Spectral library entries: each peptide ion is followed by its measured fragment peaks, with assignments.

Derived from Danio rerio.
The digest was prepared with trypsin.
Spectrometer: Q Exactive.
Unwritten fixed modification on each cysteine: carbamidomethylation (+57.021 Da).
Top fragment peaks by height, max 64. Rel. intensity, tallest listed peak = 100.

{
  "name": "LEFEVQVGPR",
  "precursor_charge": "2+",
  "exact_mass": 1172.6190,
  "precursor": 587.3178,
  "mzs": [84.0447, 84.0812, 86.0968, 101.0713, 102.0552, 110.0714, 120.0808, 129.1022, 130.0862, 136.0756, 143.1179, 145.0974, 147.1124, 158.0924, 173.0920, 175.1189, 183.1129, 185.1644, 187.1434, 197.1284, 199.1804, 201.1232, 207.1120, 213.0325, 215.1387, 228.1347, 229.1175, 231.1124, 234.1448, 235.1083, 242.1496, 243.1333, 249.1227, 255.1450, 257.1291, 259.1071, 260.1959, 272.1707, 277.1175, 312.1646, 329.1924, 342.2027, 345.1787, 355.2343, 357.1766, 376.1863, 388.1484, 390.2020, 406.1615, 411.2345, 428.2606, 504.2465, 519.2441, 538.3101, 539.2955, 545.3466, 556.3187, 655.3865, 766.4171, 784.4286, 914.4695, 931.4977, 1042.5238, 1060.5406],
  "intensities": [6, 4, 92, 3, 13, 6, 36, 7, 4, 11, 2, 2, 7, 3, 3, 9, 2, 4, 4, 6, 2, 6, 2, 18, 71, 6, 4, 4, 2, 2, 2, 57, 18, 5, 4, 3, 2, 6, 23, 6, 30, 2, 2, 4, 2, 4, 3, 5, 2, 3, 18, 4, 3, 3, 4, 2, 34, 49, 4, 37, 2, 100, 4, 12],
  "assignment": ["imm. E-H2O", "", "imm. L/I", "imm. Q", "imm. E", "", "imm. F", "", "", "", "", "", "", "y1-NH3", "", "y1", "", "", "", "", "", "EV-CO internal", "", "", "a2", "VQ internal", "EV internal", "", "", "", "", "b2", "EF-CO internal", "y2-NH3", "", "EF-H2O internal", "", "y2", "EF internal", "y3-NH3", "y3", "", "", "", "EVQ internal", "FEV internal", "EFE-H2O internal", "b3", "EFE internal", "y4-NH3", "y4", "FEVQ internal", "b4", "", "y5-NH3", "", "y5", "y6", "y7-H2O", "y7", "y8-NH3", "y8", "y9-H2O", "y9"]
}
Match probability: 99%

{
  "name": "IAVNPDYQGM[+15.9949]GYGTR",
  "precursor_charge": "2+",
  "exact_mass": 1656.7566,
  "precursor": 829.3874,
  "mzs": [120.0808, 129.1022, 130.0859, 136.0752, 147.1127, 157.1335, 158.0919, 159.0759, 175.1187, 185.1281, 200.1394, 201.1231, 212.1022, 213.0866, 214.1175, 228.1336, 239.1742, 242.1497, 250.1172, 284.1963, 285.1551, 308.0876, 333.1888, 349.1702, 397.2577, 398.2405, 411.1482, 455.2847, 478.7461, 488.3167, 553.2746, 570.3214, 593.2969, 598.7679, 599.2769, 630.7709, 668.3525, 693.3294, 746.3849, 757.3286, 765.3752, 797.3997, 797.8770, 811.3987, 812.3753, 820.3940, 820.8742, 821.3865, 845.4559, 861.4399, 885.3823, 886.4095, 960.5106, 984.4419, 1048.4515, 1099.4935, 1130.5453, 1163.4880, 1196.5323, 1244.6692, 1260.5260, 1262.5519, 1310.5875, 1374.5740],
  "intensities": [14, 30, 11, 25, 28, 36, 11, 10, 45, 96, 13, 14, 11, 20, 28, 13, 17, 21, 13, 27, 17, 20, 23, 11, 10, 11, 13, 9, 11, 11, 19, 9, 9, 15, 14, 41, 9, 23, 27, 41, 15, 14, 14, 25, 20, 10, 9, 21, 23, 25, 24, 10, 28, 37, 40, 14, 36, 15, 100, 37, 66, 16, 21, 18],
  "assignment": ["", "", "", "imm. Y", "", "a2", "y1-NH3", "", "y1", "b2", "", "", "", "", "", "", "", "", "", "b3", "AVN internal", "", "y3", "", "", "b4", "", "", "", "", "y5", "", "b6-NH3", "y11-CH4SO(2+)", "", "y11(2+)", "", "y7-CH4SO", "", "y7", "", "", "", "", "", "", "precursor-NH3(2+)", "y8-CH4SO", "", "", "y8", "", "", "", "y9", "", "", "y10", "y11-CH4SO", "", "y11", "", "", "y12"]
}
Match probability: 99%

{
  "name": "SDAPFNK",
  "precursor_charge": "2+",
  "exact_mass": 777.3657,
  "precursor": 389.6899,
  "mzs": [56.0502, 60.0451, 69.1204, 69.1247, 70.0657, 72.0813, 74.0606, 84.0448, 84.0812, 86.0968, 87.0556, 88.0397, 101.0713, 102.0554, 110.0715, 115.0503, 120.0807, 129.0656, 129.1021, 130.0862, 131.0813, 136.0756, 141.1019, 147.1125, 155.0813, 157.0605, 159.0762, 159.1126, 169.0968, 173.0916, 173.1283, 175.0712, 175.1185, 197.1287, 199.1804, 201.1238, 203.0659, 215.1384, 217.1334, 226.1183, 228.0983, 234.1452, 240.1348, 243.1362, 244.1277, 244.1653, 245.1285, 253.1417, 258.1446, 261.1552, 274.1025, 274.1869, 276.1555, 321.1760, 359.1698, 360.1578, 371.2292, 377.1810, 408.2231, 487.2563, 488.2517, 505.2758, 552.3162, 576.3126],
  "intensities": [5, 47, 11, 12, 48, 30, 8, 12, 26, 84, 8, 3, 7, 8, 18, 18, 21, 4, 53, 20, 14, 10, 10, 40, 4, 64, 8, 7, 10, 4, 4, 50, 22, 9, 12, 5, 100, 12, 14, 10, 7, 5, 4, 4, 11, 5, 16, 21, 7, 47, 8, 5, 6, 4, 13, 5, 9, 5, 16, 6, 5, 43, 4, 12],
  "assignment": ["", "a1", "", "", "imm. P", "", "", "", "imm. K-NH3", "", "imm. N", "imm. D", "", "", "", "", "imm. F", "", "y1-H2O", "y1-NH3", "", "", "AP-CO internal", "y1", "", "", "", "", "AP internal", "", "", "a2", "", "", "", "", "b2", "", "PF-CO internal", "", "", "", "", "", "y2-NH3", "", "PF internal", "y4(2+)", "", "y2", "b3", "", "", "", "PFN internal", "", "", "", "y3", "", "y4-NH3", "y4", "", "y5"]
}
Match probability: 99%

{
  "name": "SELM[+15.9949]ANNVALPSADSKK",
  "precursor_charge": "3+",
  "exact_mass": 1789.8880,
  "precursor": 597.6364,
  "mzs": [129.0652, 129.1020, 130.0860, 136.0753, 147.1124, 171.0760, 173.1280, 175.1186, 185.0912, 187.1434, 189.0864, 197.1279, 200.1388, 201.1229, 203.1020, 207.1116, 215.1384, 217.0813, 225.1226, 231.0964, 243.1328, 244.1646, 246.1336, 256.1276, 258.1441, 272.1720, 284.1588, 294.1455, 302.1697, 326.1706, 330.1642, 353.1424, 362.2384, 366.6960, 371.1545, 377.1806, 387.1857, 395.1922, 413.1988, 497.7708, 515.2816, 520.2269, 579.2786, 586.3209, 616.3790, 635.3358, 649.2627, 650.3193, 699.4000, 732.3864, 762.3464, 763.3766, 776.3215, 786.4337, 841.4935, 845.4691, 850.4301, 887.4810, 891.3956, 916.5010, 933.4830, 951.4738, 980.4564, 992.4389],
  "intensities": [9, 31, 14, 14, 24, 14, 86, 14, 10, 37, 27, 30, 10, 27, 12, 9, 100, 30, 15, 16, 22, 30, 11, 9, 9, 17, 17, 9, 11, 21, 9, 11, 12, 19, 17, 26, 9, 34, 19, 10, 41, 12, 81, 34, 9, 12, 16, 52, 11, 88, 29, 20, 20, 14, 9, 16, 18, 26, 11, 34, 10, 34, 14, 35],
  "assignment": ["", "y1-H2O", "y1-NH3", "", "y1", "", "", "", "", "", "a2", "", "", "", "", "", "", "b2", "", "", "", "", "", "PSA internal", "", "", "", "", "a3", "", "b3", "", "y3", "y7(2+)", "PSAD internal", "", "", "", "b4-CH4SO", "", "", "", "", "", "", "y6", "", "", "", "y7", "", "", "b7", "", "", "y8", "", "", "", "y9", "", "", "", ""]
}
Match probability: 99%

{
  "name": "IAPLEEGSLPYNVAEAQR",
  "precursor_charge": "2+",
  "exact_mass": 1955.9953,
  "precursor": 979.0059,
  "mzs": [147.1122, 157.1329, 169.0966, 175.1187, 183.1488, 185.1276, 211.1435, 243.1331, 259.0909, 282.1799, 303.1752, 316.1117, 326.1695, 340.1860, 369.1753, 372.1749, 374.2132, 409.2079, 411.2243, 444.2809, 469.2282, 496.3110, 498.2200, 503.2565, 524.2332, 526.2518, 540.2631, 574.2925, 595.2697, 597.2858, 611.3119, 613.2809, 637.3211, 673.3606, 680.3632, 698.3723, 699.3660, 708.3533, 726.3672, 778.3452, 779.3875, 787.4028, 797.4067, 877.9407, 878.4299, 886.9401, 887.4344, 892.4701, 950.4706, 1030.4873, 1047.5187, 1160.6036, 1221.6160, 1247.6366, 1304.6560, 1320.6956, 1415.7012, 1416.6757, 1433.7000, 1544.7338, 1545.7134, 1562.7369, 1675.8427, 1772.8689],
  "intensities": [2, 2, 2, 5, 19, 2, 15, 2, 2, 5, 2, 2, 10, 19, 2, 2, 8, 2, 3, 3, 14, 2, 2, 4, 12, 5, 2, 9, 5, 2, 2, 5, 3, 4, 3, 4, 2, 7, 4, 5, 4, 5, 2, 2, 2, 3, 5, 2, 4, 4, 100, 14, 10, 9, 22, 3, 3, 2, 17, 2, 2, 10, 3, 2],
  "assignment": ["", "a2", "AP internal", "y1", "PL-CO internal", "b2", "PL internal", "LE internal", "EE internal", "b3", "y2", "EEG internal", "", "PLE internal", "", "LEE internal", "y3", "", "APLE internal", "", "PLEE internal", "", "", "y4", "", "PLEEG internal", "", "y5", "", "", "", "PLEEGS internal", "", "y6", "", "", "", "y13-H2O(2+)", "", "", "b8-H2O", "y7", "b8", "y16-H2O(2+)", "y16-NH3(2+)", "y16(2+)", "y16(2+) M+1", "b9-H2O", "y8", "y9-NH3", "y9", "y10", "", "y11", "y12", "", "y13-H2O", "y13-NH3", "y13", "y14-H2O", "y14-NH3", "y14", "", "y16"]
}
Match probability: 99%

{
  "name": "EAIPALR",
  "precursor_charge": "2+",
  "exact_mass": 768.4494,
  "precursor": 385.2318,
  "mzs": [58.0657, 62.0607, 68.7481, 68.7523, 70.0656, 72.0813, 81.0702, 84.0447, 84.0811, 86.0967, 102.0548, 102.0915, 110.0714, 120.0807, 123.1167, 129.1020, 130.0864, 133.0757, 136.0754, 140.1431, 141.1018, 143.0942, 145.0492, 147.1124, 155.0807, 157.1332, 169.0968, 173.0916, 175.1184, 183.0762, 183.1487, 184.1328, 185.1278, 193.1380, 199.1797, 201.0867, 202.1067, 211.1435, 227.1749, 228.6492, 242.1852, 243.1460, 262.1384, 272.1710, 276.1332, 284.1844, 284.6822, 302.1941, 312.7138, 317.8794, 318.2131, 324.2251, 334.7264, 349.7252, 359.2391, 367.1998, 375.2224, 438.2328, 456.2914, 485.2841, 488.3070, 585.2920, 585.3821, 601.3907],
  "intensities": [4, 5, 4, 12, 57, 13, 8, 5, 16, 100, 4, 39, 4, 15, 31, 36, 5, 18, 7, 6, 16, 5, 4, 12, 5, 42, 11, 7, 33, 6, 11, 7, 9, 20, 5, 10, 40, 9, 5, 22, 7, 6, 13, 11, 8, 12, 7, 8, 5, 7, 5, 7, 7, 16, 8, 7, 7, 7, 37, 8, 6, 7, 7, 5],
  "assignment": ["", "", "", "", "imm. P", "", "", "imm. E-H2O", "", "imm. L/I", "a1", "", "", "", "", "", "", "", "", "", "", "", "", "", "", "", "", "a2", "y1", "b2-H2O", "", "", "", "", "", "b2", "", "", "", "y4(2+)", "", "", "", "", "", "", "", "", "", "", "", "", "", "", "y3", "", "", "", "y4", "", "", "", "", ""]
}
Match probability: 95%